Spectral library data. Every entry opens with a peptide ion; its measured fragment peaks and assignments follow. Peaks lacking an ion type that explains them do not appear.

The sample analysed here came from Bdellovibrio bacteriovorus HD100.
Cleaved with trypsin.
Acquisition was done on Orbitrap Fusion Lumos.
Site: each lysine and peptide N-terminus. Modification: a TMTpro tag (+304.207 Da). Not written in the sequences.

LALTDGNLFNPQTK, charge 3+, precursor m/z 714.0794
> 777.477 (999) <y4>
> 602.418 (860) <b3>
> 552.367 (839) <y2>
> 989.557 (719) <b7>
> 451.318 (611) <y1>
> 703.465 (600) <b4>
> 389.242 (525) <y4^2>
> 489.335 (479) <b2>
> 418.298 (348) <b1>
> 875.511 (242) <b6>
> 818.493 (241) <b5>
> 1102.641 (220) <b8>
> 120.080 (215) <immonium F>
> 680.426 (208) <y3>
> 380.729 (208) <y4-NH3^2>
> 226.118 (197) <int PQ>
> 891.520 (166) <y5>
> 287.098 (162) <int DGN>
> 388.144 (158) <int TDGN>
> 380.237 (147) <y4-H2O^2>
> 663.398 (145) <y3-NH3>
> 685.456 (135) <b4-H2O>
> 1249.710 (117) <b9>
> 331.711 (90) <y3-H2O^2>
> 305.214 (88) <intact tag>
> 759.467 (85) <y4-H2O>
> 1364.751 (83) <b10 13C>
> 1363.754 (76) <b10>
> 961.562 (75) <a7>
> 327.166 (74) <int PQT>
> 390.303 (71) <a1>
> 1074.645 (70) <a8>
> 574.422 (51) <a3>
> 262.118 (50) <int FN>
> 662.416 (45) <y3-H2O>
> 1038.591 (44) <y6>
> 971.543 (41) <b7-H2O>
> 212.102 (36) <int NP>
> 234.122 (34) <int FN-CO>
> 1021.561 (32) <y6-NH3>
Match probability: 0.99

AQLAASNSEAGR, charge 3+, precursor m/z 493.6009
> 504.309 (999) <b2>
> 617.393 (449) <b3>
> 791.362 (322) <y8>
> 720.325 (272) <y7>
> 376.251 (263) <b1>
> 519.251 (165) <y5>
> 688.430 (165) <b4>
> 633.294 (148) <y6>
> 303.177 (141) <y3>
> 862.401 (106) <y9>
> 432.219 (68) <y4>
> 703.300 (68) <y7-NH3>
> 589.399 (65) <a3>
> 616.267 (62) <y6-NH3>
> 773.351 (60) <y8-H2O>
> 774.337 (55) <y8-NH3>
> 476.314 (54) <a2>
> 175.119 (45) <y1>
> 305.214 (43) <intact tag>
> 702.314 (34) <y7-H2O>
> 759.465 (33) <b5>
> 348.255 (31) <a1>
> 845.374 (30) <y9-NH3>
> 232.140 (29) <y2>
> 844.388 (28) <y9-H2O>
> 202.082 (27) <int SN>
> 671.407 (25) <b4-NH3>
> 828.491 (24) <b6-H2O>
> 600.369 (24) <b3-NH3>
> 215.113 (21) <y2-NH3>
> 286.150 (20) <y3-NH3>
> 975.482 (16) <y10>
> 501.241 (16) <y5-H2O>
> 351.661 (13) <y7-H2O^2>
> 414.210 (12) <y4-H2O>
> 289.113 (11) <int SNS>
Match probability: 0.99

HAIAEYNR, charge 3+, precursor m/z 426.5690
> 221.640 (999) <b1^2>
> 652.304 (940) <y5>
> 442.273 (912) <b1>
> 513.310 (555) <b2>
> 765.388 (258) <y6>
> 581.267 (246) <y4>
> 452.225 (230) <y3>
> 305.214 (224) <intact tag>
> 257.159 (182) <b2^2>
> 175.119 (177) <y1>
> 414.277 (177) <a1>
> 110.071 (170) <immonium H>
> 836.428 (134) <y7>
> 272.135 (107) <y2-NH3>
> 435.199 (102) <y3-NH3>
> 697.427 (77) <b4>
> 313.701 (74) <b3^2>
> 635.280 (52) <y5-NH3>
> 289.162 (52) <y2>
> 563.257 (39) <y4-H2O>
> 349.219 (30) <b4^2>
Match probability: 0.99

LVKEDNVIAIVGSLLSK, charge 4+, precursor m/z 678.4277
> 795.987 (999) <b9^2>
> 703.927 (998) <b7^2>
> 654.393 (610) <b6^2>
> 538.351 (607) <y2>
> 760.469 (392) <b8^2>
> 651.434 (360) <y3>
> 852.529 (313) <b10^2>
> 451.319 (310) <y1>
> 597.372 (133) <b5^2>
> 965.085 (113) <b13-H2O^2>
> 475.337 (95) <b3^2>
> 908.571 (78) <y6>
> 902.063 (55) <b11^2>
> 931.080 (36) <b12^2 13C>
> 418.298 (32) <b1>
> 305.214 (32) <intact tag>
> 851.549 (28) <y5>
> 890.562 (26) <y6-H2O>
> 1007.639 (25) <y7>
> 930.572 (23) <b12^2>
> 359.120 (17) <int EDN>
> 201.123 (16) <int SL>
> 341.109 (11) <int EDN-H2O>
Match probability: 0.99

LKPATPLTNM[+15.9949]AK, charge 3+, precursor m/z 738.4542
> 560.372 (999) <b5^2>
> 717.121 (978) <parent-CH4SO^3>
> 451.319 (474) <y1>
> 425.803 (467) <b2^2>
> 522.356 (407) <y2>
> 665.439 (378) <b7^2>
> 850.599 (358) <b2>
> 1030.618 (344) <y7-CH4SO>
> 509.848 (305) <b4^2>
> 418.298 (286) <b1>
> 820.483 (247) <y5-CH4SO>
> 772.984 (223) <b9^2>
> 305.214 (220) <intact tag>
> 605.393 (210) <y3-CH4SO>
> 715.964 (206) <b8^2>
> 1094.618 (202) <y7>
> 1119.737 (202) <b5>
> 719.435 (195) <y4-CH4SO>
> 1299.755 (195) <y10-CH4SO>
> 783.434 (164) <y4>
> 884.482 (160) <y5>
> 551.365 (119) <b5-H2O^2>
> 547.812 (116) <y7^2>
> 1363.751 (111) <y10>
> 669.392 (110) <y3>
> 390.304 (80) <a1>
Match probability: 0.99